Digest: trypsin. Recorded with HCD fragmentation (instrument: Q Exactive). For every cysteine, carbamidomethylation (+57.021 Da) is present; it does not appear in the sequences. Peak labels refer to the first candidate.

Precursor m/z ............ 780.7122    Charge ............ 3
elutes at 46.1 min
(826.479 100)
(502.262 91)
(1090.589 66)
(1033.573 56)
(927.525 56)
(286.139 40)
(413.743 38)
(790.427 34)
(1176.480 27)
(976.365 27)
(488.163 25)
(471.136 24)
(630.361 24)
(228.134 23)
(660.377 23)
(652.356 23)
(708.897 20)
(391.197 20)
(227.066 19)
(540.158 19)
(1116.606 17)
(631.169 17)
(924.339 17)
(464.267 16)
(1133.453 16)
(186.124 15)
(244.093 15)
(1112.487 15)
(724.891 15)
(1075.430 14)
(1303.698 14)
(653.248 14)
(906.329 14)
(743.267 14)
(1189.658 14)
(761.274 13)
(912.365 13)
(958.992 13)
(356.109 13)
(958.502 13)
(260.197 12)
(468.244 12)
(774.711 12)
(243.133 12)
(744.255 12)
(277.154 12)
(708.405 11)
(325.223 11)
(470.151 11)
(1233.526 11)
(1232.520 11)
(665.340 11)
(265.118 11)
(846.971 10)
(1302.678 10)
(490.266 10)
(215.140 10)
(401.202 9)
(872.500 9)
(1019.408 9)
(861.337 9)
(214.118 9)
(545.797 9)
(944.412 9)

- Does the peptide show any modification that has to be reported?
  No, none to report.

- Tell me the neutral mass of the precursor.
  That works out to 2339.115 Da: (m/z − 1.00728) × 3.

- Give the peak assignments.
  y5+ 502.262; y6+ 630.361; y8+ 826.479; y8++ 413.743; y9+ 927.525; y9++ 464.267; y10+ 1090.589; y10++ 545.797; y11+ 1189.658; y12+ 1303.698; y12++ 652.356; y13++ 708.897; y14++ 790.427; y15++ 846.971; b2+ 244.093; b4+ 488.163; b6+ 761.274; b7+ 924.339; b2-NH3+ 227.066; b3-NH3+ 356.109; b4-H2O+ 470.151; b4-NH3+ 471.136; b5-NH3+ 631.169; b6-H2O+ 743.267; b6-NH3+ 744.255; b7-H2O+ 906.329; b8-H2O+ 1019.408; b9-H2O+ 1133.453; b10-H2O+ 1232.520; precursor-H2O+++ 774.711; int NV-CO 186.124; int NV 214.118; int LN 228.134; int YT 265.118; int LY 277.154; int PVK 325.223; int YLN 391.197; int YLNV 490.266; b10-H2O+ iso1 1233.526

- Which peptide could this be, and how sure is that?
  QDEDCLYLNVYTPVKPGSNK (99%)
Probable co-eluting peptide: VGEVTVDMM(ox)YGGMR (2+), giving b3+ 286.139; y7+ 861.337; y8+ 976.365; y9+ 1075.430; y10+ 1176.480